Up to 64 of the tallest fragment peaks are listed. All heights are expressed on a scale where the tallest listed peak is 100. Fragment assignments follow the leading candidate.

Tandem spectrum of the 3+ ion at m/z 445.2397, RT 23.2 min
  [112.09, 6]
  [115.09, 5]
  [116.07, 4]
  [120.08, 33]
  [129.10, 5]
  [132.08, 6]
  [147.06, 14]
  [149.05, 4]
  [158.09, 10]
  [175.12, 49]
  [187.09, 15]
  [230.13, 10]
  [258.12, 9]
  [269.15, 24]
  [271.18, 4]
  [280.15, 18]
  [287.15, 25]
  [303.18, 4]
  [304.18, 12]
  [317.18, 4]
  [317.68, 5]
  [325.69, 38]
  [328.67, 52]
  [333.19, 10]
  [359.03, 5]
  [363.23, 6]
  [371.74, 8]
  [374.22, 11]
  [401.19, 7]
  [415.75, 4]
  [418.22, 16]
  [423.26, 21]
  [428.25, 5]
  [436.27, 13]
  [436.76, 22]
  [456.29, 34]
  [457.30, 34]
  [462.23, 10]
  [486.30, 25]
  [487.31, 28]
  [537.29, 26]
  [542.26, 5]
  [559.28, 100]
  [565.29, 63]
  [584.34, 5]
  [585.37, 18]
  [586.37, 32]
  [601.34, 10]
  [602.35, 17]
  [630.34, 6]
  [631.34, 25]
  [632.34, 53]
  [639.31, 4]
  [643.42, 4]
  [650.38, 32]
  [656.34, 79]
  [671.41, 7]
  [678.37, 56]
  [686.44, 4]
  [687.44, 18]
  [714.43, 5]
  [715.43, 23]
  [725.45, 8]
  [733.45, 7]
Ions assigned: 175.12 is y1 | 333.19 is y3 | 462.23 is y4 | 559.28 is y5 | 280.15 is y5^2 | 656.34 is y6 | 328.67 is y6^2 | 304.18 is b2 | 418.22 is b3 | 565.29 is b4 | 678.37 is b5 | 158.09 is y1-NH3 | 542.26 is y5-NH3 | 639.31 is y6-NH3 | 287.15 is b2-NH3 | 401.19 is b3-NH3 | 537.29 is a4 | 650.38 is a5 | 112.09 is imm R-NH3 | 120.08 is imm F
Best match: FRNFLPPESAR - near certain, 99%
Mods: none
Molecular formula: C61H92N18O16
Calculated mass: 1332.6939 Da
Matched intensity: 50%
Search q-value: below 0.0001
From protein: Twitching motility protein (Amuc_0166, B2ULW6)
Precursor neutral mass: 1332.697 Da
Probable second peptide in the scan: FRVPTLR/2 at m/z 444.78, with 486.30 is y4 | 585.37 is y5 | 601.34 is b5 | 714.43 is b6

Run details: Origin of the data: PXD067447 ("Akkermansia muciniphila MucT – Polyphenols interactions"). The analysed material came from Akkermansia muciniphila ATCC BAA-835. The sample: strain: MucT (ATCC BAA-835); material: cells; medium: basal medium; treatment: vehicle control; time: 21 h. Enzyme used for proteolysis: trypsin. For these measurements the instrument was Orbitrap Exploris 480 and fragmentation was done by HCD.